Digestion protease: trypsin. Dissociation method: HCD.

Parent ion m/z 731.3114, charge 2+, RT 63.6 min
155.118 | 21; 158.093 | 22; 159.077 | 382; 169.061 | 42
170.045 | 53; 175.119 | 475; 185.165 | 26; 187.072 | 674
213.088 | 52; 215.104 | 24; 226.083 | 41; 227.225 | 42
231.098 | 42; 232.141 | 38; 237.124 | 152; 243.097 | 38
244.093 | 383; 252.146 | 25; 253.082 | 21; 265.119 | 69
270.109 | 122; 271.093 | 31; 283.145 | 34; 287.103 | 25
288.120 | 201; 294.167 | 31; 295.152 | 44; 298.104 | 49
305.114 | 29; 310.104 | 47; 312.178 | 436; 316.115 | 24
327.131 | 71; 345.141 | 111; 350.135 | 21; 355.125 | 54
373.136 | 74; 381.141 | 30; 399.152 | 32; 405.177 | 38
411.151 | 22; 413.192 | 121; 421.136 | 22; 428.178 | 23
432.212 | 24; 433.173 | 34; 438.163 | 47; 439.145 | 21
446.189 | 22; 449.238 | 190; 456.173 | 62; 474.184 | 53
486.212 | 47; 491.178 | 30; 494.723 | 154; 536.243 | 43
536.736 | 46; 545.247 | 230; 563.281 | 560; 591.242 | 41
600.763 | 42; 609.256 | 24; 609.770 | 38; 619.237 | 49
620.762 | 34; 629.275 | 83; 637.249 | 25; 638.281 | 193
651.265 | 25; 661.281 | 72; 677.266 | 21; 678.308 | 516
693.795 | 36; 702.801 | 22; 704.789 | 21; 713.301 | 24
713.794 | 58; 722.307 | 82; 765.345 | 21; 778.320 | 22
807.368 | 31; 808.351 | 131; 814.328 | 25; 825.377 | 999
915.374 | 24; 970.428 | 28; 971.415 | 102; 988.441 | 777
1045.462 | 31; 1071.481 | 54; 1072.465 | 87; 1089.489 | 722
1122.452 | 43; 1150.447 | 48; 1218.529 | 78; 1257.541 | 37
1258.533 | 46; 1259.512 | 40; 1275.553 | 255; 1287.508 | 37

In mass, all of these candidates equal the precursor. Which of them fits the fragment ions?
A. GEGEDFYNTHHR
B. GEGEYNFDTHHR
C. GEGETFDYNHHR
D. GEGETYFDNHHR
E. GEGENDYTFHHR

Answer: D (GEGETYFDNHHR).

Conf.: very strong
Peak identities:
- y1, 175.119
- y2, 312.178
- y3, 449.238
- y4, 563.281
- y5, 678.308
- y6, 825.377
- y6++, 413.192
- y7, 988.441
- y7++, 494.723
- y8, 1089.489
- y8++, 545.247
- y9, 1218.529
- y9++, 609.770
- y10, 1275.553
- y10++, 638.281
- y11++, 702.801
- b2, 187.072
- b3, 244.093
- b4, 373.136
- b5, 474.184
- b6, 637.249
- b10, 1150.447
- b11, 1287.508
- y1-NH3, 158.093
- y2-H2O, 294.167
- y2-NH3, 295.152
- y3-NH3, 432.212
- y5-NH3, 661.281
- y6-H2O, 807.368
- y6-NH3, 808.351
- y7-H2O, 970.428
- y7-NH3, 971.415
- y7-NH3++, 486.212
- y8-H2O, 1071.481
- y8-NH3, 1072.465
- y8-H2O++, 536.243
- y8-NH3++, 536.736
- y9-H2O++, 600.763
- y10-H2O, 1257.541
- y10-NH3, 1258.533
- y10-H2O++, 629.275
- y11-H2O++, 693.795
- b2-H2O, 169.061
- b3-H2O, 226.083
- b4-H2O, 355.125
- b5-H2O, 456.173
- b6-H2O, 619.237
- a2, 159.077
- a4, 345.141
- a5, 446.189
- a6, 609.256
- a10, 1122.452
- a11, 1259.512
- precursor-H2O++, 722.307
- internal ET-H2O, 213.088
- internal ET, 231.098
- internal TY-CO, 237.124
- internal TY, 265.119
- internal GET-H2O, 270.109
- internal GET, 288.120
- internal EGE-H2O, 298.104
- internal EGE, 316.115